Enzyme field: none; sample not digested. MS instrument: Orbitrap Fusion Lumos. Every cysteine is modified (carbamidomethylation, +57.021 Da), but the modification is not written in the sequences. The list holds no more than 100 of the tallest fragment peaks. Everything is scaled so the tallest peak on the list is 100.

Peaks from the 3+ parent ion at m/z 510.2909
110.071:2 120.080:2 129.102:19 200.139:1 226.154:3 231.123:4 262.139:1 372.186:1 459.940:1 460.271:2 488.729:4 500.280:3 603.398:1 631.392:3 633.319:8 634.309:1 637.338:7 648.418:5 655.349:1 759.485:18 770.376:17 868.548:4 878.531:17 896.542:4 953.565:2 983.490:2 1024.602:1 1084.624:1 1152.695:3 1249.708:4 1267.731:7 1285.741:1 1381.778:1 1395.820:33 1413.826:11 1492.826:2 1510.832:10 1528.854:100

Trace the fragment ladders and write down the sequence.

Precursor: m/z 510.2909; charge: 3+; neutral mass: 1527.851 Da.

y series from the C-terminal end, starting value H2O + H+ (19.018):
y2 262.139: +243.121 = possibly D + K, or R + S
y 633.319: +371.180 = an open gap
y 770.376: +137.057 = H
y 1381.778: +611.402 = an open gap
The gap from the last y ion to the whole peptide (MH+) is 147.08, which corresponds to F

b ladder as read from the N-terminus, with a proton (1.007) as the base:
b 631.392: +630.385 = an open gap
b 759.485: +128.093 = K
b 896.542: +137.057 = H
b 953.565: +57.023 = G
b 1024.602: +71.037 = A
b 1152.695: +128.093 = K
b 1267.731: +115.036 = D
b 1395.820: +128.089 = K
Last b ion to MH+ minus water: 115.03 = D

b 631.392 plus y 1381.778 differs from the neutral mass plus two protons by 483.30 = an open gap

The steps fix F(483.30 Da)KHGAKDKD, where a mass stands for residues that they leave open.

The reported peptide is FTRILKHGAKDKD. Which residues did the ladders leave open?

The gap of 483.30 is TRIL, calculated 483.317.
The whole peptide comes to 1527.852 Da, against 1527.851 measured.

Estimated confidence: firm, 99%
Ion assignments:
- 1528.854: p
- 1395.820: b12
- 759.485: b6
- 878.531: b7-18
- 770.376: y7
- 633.319: y6
- 1267.731: b11
- 868.548: a7
- 1249.708: b11-18
- 896.542: b7
- 631.392: b5
- 1152.695: b10
- 110.071: immonium H
- 953.565: b8
- 120.080: immonium F
- 262.139: y2
- 372.186: int(GAKD)
- 603.398: a5
- 1024.602: b9
- 1381.778: y12